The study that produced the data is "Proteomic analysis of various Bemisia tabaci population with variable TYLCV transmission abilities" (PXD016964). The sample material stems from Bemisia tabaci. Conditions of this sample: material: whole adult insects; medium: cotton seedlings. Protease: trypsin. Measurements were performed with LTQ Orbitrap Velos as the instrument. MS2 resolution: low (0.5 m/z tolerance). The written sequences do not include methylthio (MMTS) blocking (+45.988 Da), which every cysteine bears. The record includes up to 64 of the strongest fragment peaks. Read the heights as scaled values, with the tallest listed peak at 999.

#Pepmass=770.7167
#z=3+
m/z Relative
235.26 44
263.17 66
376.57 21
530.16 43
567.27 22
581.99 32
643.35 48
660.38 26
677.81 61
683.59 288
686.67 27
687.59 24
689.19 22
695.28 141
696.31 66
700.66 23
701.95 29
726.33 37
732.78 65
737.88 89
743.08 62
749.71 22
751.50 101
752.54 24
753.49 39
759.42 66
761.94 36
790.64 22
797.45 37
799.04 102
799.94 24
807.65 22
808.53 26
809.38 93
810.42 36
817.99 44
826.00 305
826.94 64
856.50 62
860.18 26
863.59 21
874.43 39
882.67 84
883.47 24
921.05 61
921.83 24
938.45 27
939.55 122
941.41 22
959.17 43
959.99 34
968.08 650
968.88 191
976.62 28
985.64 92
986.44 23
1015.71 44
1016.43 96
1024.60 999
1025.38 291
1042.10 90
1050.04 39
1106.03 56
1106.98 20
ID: VYIGNLGNNANKNELEDAFSK 0.99
Mods: none; Precursor error: -0.2 ppm; Backbone bonds with an ion: 11 of 20; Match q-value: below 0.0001; Measured neutral mass: 2309.128 Da; Residues the ladder does not order: N8-A10, N11-N13, L15-E16, D17-K21
Ions assigned: {"b(2)": 263.17, "y(5)": 567.27, "b(6)-NH3": 643.35, "b(6)": 660.38, "y(12)++ or y(19)+++": 683.59, "y(20)+++": 737.88, "b(14)++": 751.50, "y(14)++": 797.45, "b(15)-H2O++": 799.04, "y(7)": 809.38, "y(7) 13C": 810.42, "y(15)++": 826.00, "y(16)++": 882.67, "y(8)": 938.45, "y(17)++": 939.55, "y(18)++": 968.08, "b(10)": 1016.43, "y(19)++": 1024.60, "y(20)++": 1106.03}